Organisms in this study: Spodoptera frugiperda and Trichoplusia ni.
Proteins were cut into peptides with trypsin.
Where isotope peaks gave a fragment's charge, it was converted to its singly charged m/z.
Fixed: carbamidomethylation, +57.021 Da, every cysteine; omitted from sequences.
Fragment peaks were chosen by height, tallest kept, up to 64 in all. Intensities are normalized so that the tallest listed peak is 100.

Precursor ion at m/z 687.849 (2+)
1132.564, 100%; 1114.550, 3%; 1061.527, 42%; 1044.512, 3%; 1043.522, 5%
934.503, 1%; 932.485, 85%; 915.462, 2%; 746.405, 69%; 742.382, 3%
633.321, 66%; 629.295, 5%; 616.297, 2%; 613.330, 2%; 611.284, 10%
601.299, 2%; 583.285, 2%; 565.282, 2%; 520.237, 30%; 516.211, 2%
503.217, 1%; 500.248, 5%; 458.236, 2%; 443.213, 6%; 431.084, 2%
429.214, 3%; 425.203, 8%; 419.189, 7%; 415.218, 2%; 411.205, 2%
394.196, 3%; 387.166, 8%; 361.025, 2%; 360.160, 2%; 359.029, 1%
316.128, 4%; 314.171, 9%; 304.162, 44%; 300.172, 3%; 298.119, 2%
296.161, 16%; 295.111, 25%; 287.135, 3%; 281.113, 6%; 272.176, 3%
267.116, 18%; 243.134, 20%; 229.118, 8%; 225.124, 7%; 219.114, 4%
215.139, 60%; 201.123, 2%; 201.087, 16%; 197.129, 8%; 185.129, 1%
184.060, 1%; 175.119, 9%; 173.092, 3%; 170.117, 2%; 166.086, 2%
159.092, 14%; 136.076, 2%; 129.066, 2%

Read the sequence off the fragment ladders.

The precursor has m/z 687.849 and charge 2+, which gives a neutral mass of 1373.683 Da.

y ions: C-terminus first, starting mass water plus a proton (19.018):
y1 175.119: +156.101 = R
y2 304.162: +129.043 = E
y3 419.189: +115.027 = D
y4 520.237: +101.048 = T
y5 633.321: +113.084 = L/I
y6 746.405: +113.084 = L/I
y7 932.485: +186.080 = W
y8 1061.527: +129.042 = E
y9 1132.564: +71.037 = A
The gap from the last y ion to the whole peptide (MH+) is 242.13, which corresponds to possibly E + L/I, or K + N (order not shown)

Series: b; read from: N-terminus; start: a proton (1.007):
b2 243.134: +242.127 = possibly E + L/I, or K + N (order not shown)
b3 314.171: +71.037 = A
b4 443.213: +129.042 = E
b5 629.295: +186.082 = W
b6 742.382: +113.087 = L/I

These steps get as far as (242.127 Da)AEWLLTDER, leaving the gaps open. Any L could be I.

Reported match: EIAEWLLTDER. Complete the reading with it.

The gap of 242.127 is EI, calculated 242.127.
Peptide mass: 1373.683 Da (calculated).

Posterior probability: 99%
Fragment assignments:
- 175.119: y1
- 304.162: y2
- 419.189: y3
- 520.237: y4
- 633.321: y5
- 746.405: y6
- 932.485: y7
- 1061.527: y8
- 1132.564: y9
- 243.134: b2
- 314.171: b3
- 443.213: b4
- 629.295: b5
- 742.382: b6
- 287.135: y2-NH3
- 616.297: y5-NH3
- 915.462: y7-NH3
- 458.236: y7-NH3++
- 1043.522: y8-H2O
- 1114.550: y9-H2O
- 225.124: b2-H2O
- 296.161: b3-H2O
- 425.203: b4-H2O
- 611.284: b5-H2O
- 215.139: a2
- 415.218: a4
- 601.299: a5
- 173.092: internal AE-CO
- 185.129: internal IA
- 201.087: internal AE
- 272.176: internal WL-CO
- 298.119: internal EW-H2O
- 300.172: internal WL
- 316.128: internal EW
- 387.166: internal AEW
- 411.205: internal EWL-H2O
- 429.214: internal EWL
- 500.248: internal IAEW
- 159.092: Imm-W